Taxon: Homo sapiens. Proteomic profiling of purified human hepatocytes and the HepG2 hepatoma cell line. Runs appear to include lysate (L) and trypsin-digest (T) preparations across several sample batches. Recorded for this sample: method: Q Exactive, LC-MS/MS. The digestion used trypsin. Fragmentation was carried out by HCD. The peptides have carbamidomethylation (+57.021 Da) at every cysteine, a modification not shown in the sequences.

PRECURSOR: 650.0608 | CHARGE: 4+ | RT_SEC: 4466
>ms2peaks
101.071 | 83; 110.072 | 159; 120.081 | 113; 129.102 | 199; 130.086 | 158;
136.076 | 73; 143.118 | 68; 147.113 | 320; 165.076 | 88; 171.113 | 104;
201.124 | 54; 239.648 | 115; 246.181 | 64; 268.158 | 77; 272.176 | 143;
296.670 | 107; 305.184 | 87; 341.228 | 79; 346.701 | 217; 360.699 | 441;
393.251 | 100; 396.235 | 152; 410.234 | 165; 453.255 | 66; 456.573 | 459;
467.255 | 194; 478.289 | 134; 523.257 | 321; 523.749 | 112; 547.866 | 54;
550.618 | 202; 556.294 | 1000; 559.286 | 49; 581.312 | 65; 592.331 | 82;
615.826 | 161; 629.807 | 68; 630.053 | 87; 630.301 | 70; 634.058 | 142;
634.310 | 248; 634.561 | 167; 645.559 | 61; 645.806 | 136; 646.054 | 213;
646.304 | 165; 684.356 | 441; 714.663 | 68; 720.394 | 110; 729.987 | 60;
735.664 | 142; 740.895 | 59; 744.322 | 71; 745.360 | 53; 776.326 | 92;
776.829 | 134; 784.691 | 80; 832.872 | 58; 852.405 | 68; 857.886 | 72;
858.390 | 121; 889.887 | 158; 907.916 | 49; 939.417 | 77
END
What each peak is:
101.071 → Imm-Q
110.072 → Imm-H
120.081 → Imm-F
129.102 → y1-H2O
130.086 → y1-NH3
147.113 → y1
239.648 → b4++
246.181 → y2
268.158 → b5++
296.670 → b6++
341.228 → b3
360.699 → b7++
393.251 → y3
410.234 → b8++
467.255 → b9++
478.289 → b4
523.257 → y8++
581.312 → b11++
592.331 → b6
634.058 → precursor-CH4SO++++
634.310 → precursor-CH4SO++++ iso1
634.561 → precursor-CH4SO++++ iso2
645.559 → precursor-H2O++++
645.806 → precursor-NH3++++
646.054 → precursor-NH3++++ iso1
646.304 → precursor-NH3++++ iso2
720.394 → b7
735.664 → b19+++
744.322 → y12-CH4SO++
776.326 → y12++
776.829 → y12++ iso1
784.691 → b20+++
832.872 → y13++
857.886 → y14-CH4SO++
858.390 → y14-CH4SO++ iso1
889.887 → y14++
939.417 → y15++
Rank 1: RLAHGGQVNLDM(+15.99)EDHRDEDFVK
Confidence in the match: confident
PTMs: oxidation on M12; Elemental formula: C108H169N35O38S; Calculated monoisotopic mass: 2596.2088 Da; Intensity explained: 56%; Protein match: NSFL1 cofactor p47 (NSFL1C, Q9UNZ2); Residues the ladder does not order: R1-A3, M12-D14, H15-D19